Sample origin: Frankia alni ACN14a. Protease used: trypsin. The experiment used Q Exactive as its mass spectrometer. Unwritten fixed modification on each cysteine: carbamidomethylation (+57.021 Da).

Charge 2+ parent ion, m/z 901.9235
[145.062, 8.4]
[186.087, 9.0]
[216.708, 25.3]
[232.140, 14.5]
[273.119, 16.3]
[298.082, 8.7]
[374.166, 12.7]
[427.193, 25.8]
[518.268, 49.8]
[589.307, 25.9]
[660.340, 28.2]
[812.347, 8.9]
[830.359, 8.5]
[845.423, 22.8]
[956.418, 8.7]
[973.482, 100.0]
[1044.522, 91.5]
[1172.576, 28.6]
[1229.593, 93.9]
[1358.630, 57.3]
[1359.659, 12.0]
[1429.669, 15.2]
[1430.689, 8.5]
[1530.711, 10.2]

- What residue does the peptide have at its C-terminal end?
  The residue is arginine (R).

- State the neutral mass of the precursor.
  In daltons, 1801.832, from (m/z − 1.00728) × 2.

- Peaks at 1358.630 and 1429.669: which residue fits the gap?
  For a gap of 71.039, the match is alanine (A), with residue mass 71.037.

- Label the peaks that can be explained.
  232.140 (y2 +GR), 518.268 (y6), 589.307 (y7 +A), 660.340 (y8 +A), 845.423 (y10 +GQ), 973.482 (y12 +AG), 1044.522 (y13 +A), 1172.576 (y14 +Q), 1229.593 (y15 +G), 1358.630 (y16 +E), 1429.669 (y17 +A), 1530.711 (y18 +T), 145.062 (b2 +SG), 273.119 (b3 +Q), 374.166 (b4 +T), 830.359 (b9), 427.193 (b5-H2O), 812.347 (b9-H2O), 186.087 (int. GQ)

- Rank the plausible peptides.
  SGQTAEGQAAGGQAAGGTAGR - 99%

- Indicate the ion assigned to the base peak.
  Identity of m/z 973.482: y12 - the last 12 residues (AGGQAAGGTAGR), charge 1+.

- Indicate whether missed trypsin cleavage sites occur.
  No.